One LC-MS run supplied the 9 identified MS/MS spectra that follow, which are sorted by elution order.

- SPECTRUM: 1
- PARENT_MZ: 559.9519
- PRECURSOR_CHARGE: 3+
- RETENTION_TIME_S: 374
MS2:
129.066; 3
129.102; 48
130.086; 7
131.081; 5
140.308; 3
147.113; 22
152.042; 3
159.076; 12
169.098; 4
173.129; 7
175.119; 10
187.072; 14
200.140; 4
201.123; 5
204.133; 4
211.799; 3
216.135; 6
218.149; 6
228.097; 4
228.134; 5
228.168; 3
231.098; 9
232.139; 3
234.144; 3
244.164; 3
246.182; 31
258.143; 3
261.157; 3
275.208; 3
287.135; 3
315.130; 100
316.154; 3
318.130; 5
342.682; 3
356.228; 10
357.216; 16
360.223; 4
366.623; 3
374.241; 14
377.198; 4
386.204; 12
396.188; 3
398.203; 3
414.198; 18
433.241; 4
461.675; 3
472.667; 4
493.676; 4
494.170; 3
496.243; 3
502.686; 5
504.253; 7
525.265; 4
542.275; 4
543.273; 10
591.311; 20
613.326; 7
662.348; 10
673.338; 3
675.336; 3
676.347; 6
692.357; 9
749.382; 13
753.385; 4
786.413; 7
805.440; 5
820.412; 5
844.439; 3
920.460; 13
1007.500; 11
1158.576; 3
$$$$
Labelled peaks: y1-18 = 129.102, y1-17 = 130.086, y1 = 147.113, y2-18 = 200.140, y2-17 = 201.123, b2 = 216.135, y2 = 218.149, SQA internal = 287.135, b8^2 = 342.682, b9-18^2 = 377.198, b9^2 = 386.204, PASAA internal = 398.203, y4 = 433.241, b6-17 = 525.265, y6 = 591.311, b7 = 613.326, y7 = 662.348, y8 = 749.382, b9-18 = 753.385, y9 = 820.412
Assignment: SKPASAAASSASAGTSQAK, 99%
Modifications: none | Precursor error: +0.6 ppm | Residues whose order the peaks leave open: S1-K2, P3-A7, G14-T15, S16-Q17

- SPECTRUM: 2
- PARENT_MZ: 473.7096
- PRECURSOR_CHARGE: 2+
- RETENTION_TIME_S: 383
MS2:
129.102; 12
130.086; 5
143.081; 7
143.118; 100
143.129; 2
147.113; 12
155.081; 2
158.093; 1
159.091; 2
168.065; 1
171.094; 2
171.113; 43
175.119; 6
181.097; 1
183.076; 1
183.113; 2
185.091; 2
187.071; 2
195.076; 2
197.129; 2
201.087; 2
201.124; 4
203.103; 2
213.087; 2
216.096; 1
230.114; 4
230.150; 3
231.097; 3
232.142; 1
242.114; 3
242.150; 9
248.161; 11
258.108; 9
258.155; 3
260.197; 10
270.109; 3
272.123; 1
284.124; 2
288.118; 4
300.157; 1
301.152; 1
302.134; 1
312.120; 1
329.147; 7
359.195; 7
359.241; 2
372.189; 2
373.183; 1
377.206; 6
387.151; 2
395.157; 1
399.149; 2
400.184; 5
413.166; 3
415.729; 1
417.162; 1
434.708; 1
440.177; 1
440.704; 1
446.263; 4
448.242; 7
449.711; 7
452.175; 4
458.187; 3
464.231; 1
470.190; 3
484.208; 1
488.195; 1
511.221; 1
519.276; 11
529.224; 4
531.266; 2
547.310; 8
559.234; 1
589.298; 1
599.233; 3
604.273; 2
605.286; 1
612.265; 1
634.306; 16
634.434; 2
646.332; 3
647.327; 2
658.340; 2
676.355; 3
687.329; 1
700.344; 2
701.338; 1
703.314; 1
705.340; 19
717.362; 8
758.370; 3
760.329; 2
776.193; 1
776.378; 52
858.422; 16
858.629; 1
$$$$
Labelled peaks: y1-17 = 158.093, imm W = 159.091, y1 = 175.119, y2 = 232.142, y6 = 531.266, y8 = 703.314, y9 = 760.329
Assignment: WGGDGGGQGR, 90%
Modifications: none | Precursor error: -0.7 ppm | Residues whose order the peaks leave open: G3-D4, G5-Q8

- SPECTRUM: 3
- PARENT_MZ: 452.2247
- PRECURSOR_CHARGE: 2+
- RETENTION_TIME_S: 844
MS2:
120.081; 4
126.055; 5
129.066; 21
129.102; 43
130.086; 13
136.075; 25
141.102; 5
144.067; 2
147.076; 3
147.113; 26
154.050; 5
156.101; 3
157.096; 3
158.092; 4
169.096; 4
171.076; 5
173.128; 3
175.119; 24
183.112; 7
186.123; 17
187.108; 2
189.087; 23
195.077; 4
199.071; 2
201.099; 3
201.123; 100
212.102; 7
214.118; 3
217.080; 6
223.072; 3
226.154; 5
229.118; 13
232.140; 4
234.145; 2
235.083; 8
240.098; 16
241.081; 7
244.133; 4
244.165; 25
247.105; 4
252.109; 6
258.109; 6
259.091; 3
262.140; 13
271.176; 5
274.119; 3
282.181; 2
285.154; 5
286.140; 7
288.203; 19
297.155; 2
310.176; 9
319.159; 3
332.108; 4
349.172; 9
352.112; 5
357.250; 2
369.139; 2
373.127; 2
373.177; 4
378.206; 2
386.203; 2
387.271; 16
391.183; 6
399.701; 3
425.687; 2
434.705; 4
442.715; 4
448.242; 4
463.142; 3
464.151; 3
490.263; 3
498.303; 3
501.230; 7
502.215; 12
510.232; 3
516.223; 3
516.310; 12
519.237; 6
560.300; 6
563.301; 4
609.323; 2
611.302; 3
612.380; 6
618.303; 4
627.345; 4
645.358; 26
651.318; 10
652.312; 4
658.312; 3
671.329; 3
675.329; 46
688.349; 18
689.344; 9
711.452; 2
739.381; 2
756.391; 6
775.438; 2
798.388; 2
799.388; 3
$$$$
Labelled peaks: y1-18 = 129.102, y1-17 = 130.086, y1 = 147.113, a2 = 201.123, b2 = 229.118, y2-18 = 244.133, y2 = 262.140, GVQ internal = 285.154, b3 = 286.140, y3-18 = 373.177, y7-17^2 = 386.203, y3 = 391.183, y4-18 = 501.230, y4-17 = 502.215, y4 = 519.237, y5 = 618.303, y6-17 = 658.312, y6 = 675.329
Assignment: DLGVQEDK, 99%
Modifications: none | Precursor error: +0.4 ppm | Residues whose order the peaks leave open: D1-L2

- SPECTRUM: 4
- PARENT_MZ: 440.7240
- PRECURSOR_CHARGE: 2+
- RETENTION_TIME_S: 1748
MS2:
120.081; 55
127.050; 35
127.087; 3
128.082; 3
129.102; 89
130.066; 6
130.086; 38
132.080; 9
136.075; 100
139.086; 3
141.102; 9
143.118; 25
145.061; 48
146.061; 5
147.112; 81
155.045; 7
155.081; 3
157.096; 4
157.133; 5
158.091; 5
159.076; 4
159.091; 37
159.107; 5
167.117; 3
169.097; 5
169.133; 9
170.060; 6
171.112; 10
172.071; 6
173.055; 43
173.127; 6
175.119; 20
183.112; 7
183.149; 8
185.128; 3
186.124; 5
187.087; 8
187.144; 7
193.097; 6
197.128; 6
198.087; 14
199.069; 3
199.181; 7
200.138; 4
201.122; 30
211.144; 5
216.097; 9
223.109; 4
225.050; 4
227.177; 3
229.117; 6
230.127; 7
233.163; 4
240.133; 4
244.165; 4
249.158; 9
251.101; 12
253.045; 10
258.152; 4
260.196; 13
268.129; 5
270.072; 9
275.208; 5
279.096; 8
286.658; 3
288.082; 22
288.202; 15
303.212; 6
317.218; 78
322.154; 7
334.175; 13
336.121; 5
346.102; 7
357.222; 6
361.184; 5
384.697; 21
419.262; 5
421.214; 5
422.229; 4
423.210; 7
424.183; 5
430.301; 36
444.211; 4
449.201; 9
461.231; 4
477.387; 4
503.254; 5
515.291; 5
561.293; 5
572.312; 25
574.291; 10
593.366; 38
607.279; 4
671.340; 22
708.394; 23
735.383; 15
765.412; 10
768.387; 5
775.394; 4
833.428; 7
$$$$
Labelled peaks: y1-18 = 129.102, y1-17 = 130.086, imm Y = 136.075, a2 = 145.061, y1 = 147.112, b2-18 = 155.045, b2 = 173.055, y2 = 260.196, b3-18 = 270.072, b3 = 288.082, y3 = 317.218, YIG internal = 334.175, y4 = 430.301, GDYI internal = 449.201, y5 = 593.366, y6 = 708.394, y7 = 765.412
Assignment: DGDYIGIK, 99%
Modifications: none | Precursor error: -0.4 ppm | Protein's organism: Arabidopsis thaliana | Residues whose order the peaks leave open: none

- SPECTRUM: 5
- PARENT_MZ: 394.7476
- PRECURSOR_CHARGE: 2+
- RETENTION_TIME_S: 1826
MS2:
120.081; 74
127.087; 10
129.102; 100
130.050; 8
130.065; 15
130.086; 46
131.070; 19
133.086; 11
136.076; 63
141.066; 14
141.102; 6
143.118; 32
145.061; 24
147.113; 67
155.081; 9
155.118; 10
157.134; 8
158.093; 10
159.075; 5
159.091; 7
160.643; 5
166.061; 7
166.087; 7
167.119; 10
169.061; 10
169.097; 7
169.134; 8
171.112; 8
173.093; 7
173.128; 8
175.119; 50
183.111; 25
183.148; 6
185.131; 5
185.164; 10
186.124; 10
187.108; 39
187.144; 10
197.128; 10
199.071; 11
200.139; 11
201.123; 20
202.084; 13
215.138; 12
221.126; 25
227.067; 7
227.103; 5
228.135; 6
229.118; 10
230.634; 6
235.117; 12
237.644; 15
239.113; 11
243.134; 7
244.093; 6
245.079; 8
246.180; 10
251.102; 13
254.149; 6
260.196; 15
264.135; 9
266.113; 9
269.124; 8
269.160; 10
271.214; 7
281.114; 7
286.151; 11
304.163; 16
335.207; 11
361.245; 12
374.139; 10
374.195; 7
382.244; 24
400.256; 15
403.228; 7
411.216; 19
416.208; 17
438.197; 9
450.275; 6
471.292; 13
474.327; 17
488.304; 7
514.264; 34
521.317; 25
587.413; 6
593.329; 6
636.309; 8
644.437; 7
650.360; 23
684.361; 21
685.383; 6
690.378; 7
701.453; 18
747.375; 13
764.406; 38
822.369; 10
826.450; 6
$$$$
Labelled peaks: y1-18 = 129.102, y1-17 = 130.086, b2 = 145.061, y1 = 147.113, b3 = 202.084, y2 = 260.196, y3 = 361.245, y4 = 474.327, y5 = 587.413, y6 = 644.437, y7 = 701.453
Assignment: SGGIITLK, 99%
Modifications: none | Precursor error: +0.4 ppm | Residues whose order the peaks leave open: none

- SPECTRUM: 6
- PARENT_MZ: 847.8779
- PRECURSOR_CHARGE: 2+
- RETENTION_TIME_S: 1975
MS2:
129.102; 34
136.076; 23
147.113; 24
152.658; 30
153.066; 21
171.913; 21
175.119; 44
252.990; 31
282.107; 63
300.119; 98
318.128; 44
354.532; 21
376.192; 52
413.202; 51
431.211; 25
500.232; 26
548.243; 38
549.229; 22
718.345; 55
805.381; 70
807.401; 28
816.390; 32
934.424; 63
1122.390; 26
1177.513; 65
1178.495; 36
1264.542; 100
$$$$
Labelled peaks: y1 = 175.119, b3-18 = 300.119, b3 = 318.128, y3 = 376.192, b4-18 = 413.202, b4 = 431.211, b5-18 = 500.232, y5 = 548.243, y7 = 718.345, y8 = 805.381, y9 = 934.424, y11 = 1177.513, y12 = 1264.542
Assignment: (+42.01)-SSTLSNEESGLGDSNR, 99%
Modifications: acetylation on the N-terminus | Precursor error: +1.3 ppm | Residues whose order the peaks leave open: S1-T3, N6-E7, G10-L11, G12-D13, S14-N15

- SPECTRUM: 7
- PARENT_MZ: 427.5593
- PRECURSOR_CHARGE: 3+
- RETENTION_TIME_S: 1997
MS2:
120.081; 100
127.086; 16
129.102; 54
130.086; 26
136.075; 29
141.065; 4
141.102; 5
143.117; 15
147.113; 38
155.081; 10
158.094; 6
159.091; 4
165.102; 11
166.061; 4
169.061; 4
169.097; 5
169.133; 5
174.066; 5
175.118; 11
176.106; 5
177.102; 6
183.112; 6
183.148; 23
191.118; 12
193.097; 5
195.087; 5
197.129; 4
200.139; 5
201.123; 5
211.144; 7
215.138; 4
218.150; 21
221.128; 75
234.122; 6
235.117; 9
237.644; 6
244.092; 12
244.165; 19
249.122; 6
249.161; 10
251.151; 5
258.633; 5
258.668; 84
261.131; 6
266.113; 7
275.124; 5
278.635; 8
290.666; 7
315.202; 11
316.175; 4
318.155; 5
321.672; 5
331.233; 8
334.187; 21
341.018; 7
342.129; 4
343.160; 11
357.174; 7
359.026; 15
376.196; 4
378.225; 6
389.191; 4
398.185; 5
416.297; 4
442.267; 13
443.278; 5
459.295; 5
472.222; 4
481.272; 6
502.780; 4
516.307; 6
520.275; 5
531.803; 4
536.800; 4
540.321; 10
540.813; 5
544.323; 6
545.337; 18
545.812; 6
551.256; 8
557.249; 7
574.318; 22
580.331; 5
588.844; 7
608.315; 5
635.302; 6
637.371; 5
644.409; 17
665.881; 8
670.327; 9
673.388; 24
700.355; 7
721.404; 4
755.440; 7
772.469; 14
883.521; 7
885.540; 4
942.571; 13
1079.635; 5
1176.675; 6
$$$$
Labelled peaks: imm F = 120.081, y1-18 = 129.102, y1-17 = 130.086, y1 = 147.113, a3 = 158.094, y2 = 244.165, y4 = 520.275, b6 = 551.256
Assignment: GAGHEVPLFEPK, 90%
Modifications: none | Precursor error: -0.0 ppm | Residues whose order the peaks leave open: G1-V6, P7-L8, F9-E10

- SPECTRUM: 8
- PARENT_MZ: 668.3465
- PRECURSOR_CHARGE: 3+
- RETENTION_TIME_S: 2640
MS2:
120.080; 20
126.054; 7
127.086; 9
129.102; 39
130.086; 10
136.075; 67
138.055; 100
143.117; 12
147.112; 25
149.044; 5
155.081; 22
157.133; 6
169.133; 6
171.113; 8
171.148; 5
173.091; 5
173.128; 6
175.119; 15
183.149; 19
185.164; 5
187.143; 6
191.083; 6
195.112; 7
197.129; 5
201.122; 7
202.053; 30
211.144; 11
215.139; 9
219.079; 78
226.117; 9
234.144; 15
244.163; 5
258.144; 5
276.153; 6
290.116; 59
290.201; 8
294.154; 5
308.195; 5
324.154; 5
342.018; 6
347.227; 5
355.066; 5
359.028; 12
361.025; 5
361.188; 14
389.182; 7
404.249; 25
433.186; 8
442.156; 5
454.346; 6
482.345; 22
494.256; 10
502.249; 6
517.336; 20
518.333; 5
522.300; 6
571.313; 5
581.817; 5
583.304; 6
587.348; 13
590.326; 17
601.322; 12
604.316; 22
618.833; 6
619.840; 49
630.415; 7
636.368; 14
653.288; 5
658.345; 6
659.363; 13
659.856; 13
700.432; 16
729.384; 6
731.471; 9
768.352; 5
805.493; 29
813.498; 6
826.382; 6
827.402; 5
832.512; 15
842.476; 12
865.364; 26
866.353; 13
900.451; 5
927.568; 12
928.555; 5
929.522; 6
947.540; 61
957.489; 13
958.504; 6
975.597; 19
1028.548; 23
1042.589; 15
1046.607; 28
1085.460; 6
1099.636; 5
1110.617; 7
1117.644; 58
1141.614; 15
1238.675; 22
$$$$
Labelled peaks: b2-17^2 = 127.086, y1-18 = 129.102, y1-17 = 130.086, imm Y = 136.075, y1 = 147.112, b5^2 = 290.201, y7^2 = 433.186, a4 = 454.346, b4 = 482.345, y5 = 653.288, b7 = 805.493, y7 = 865.364, b9 = 975.597, y9 = 1085.460
Assignment: RIIVPPELGYPDNDYNK, 99%
Modifications: none | Precursor error: +0.8 ppm | Residues whose order the peaks leave open: R1-V4, P6-E7, P11-D12, N13-N16
Another precursor seems to contribute: AM(+15.99)AVDTTILGLSK (2+, m/z 668.36): b2 = 219.079, y2 = 234.144, b3 = 290.116, y3 = 347.227, b4 = 389.182, y4 = 404.249, y5 = 517.336, y6 = 630.415, y8 = 832.512, y9 = 947.540, y10 = 1046.607, y11 = 1117.644

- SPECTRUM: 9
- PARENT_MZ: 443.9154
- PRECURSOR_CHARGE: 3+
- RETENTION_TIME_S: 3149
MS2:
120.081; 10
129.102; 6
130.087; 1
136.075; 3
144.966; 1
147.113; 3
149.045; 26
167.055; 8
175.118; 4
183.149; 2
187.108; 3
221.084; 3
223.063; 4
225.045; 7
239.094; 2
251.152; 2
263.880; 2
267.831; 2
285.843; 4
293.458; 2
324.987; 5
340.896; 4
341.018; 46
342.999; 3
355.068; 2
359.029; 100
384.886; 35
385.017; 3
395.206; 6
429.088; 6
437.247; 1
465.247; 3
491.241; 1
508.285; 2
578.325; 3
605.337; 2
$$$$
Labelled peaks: imm F = 120.081, imm Y = 136.075, y1 = 175.118, a2 = 187.108, y3 = 395.206, a4 = 437.247, b4 = 465.247, y4 = 508.285, b5 = 578.325, y5 = 605.337
Assignment: DVLHLFPLGYR, 90%
Modifications: none | Precursor error: +0.2 ppm | Residues whose order the peaks leave open: D1-H4, G9-Y10

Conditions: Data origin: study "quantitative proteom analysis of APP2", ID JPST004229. Organism(s): Arabidopsis thaliana. The digest was prepared with trypsin. These are HCD spectra acquired on Orbitrap Exploris 480.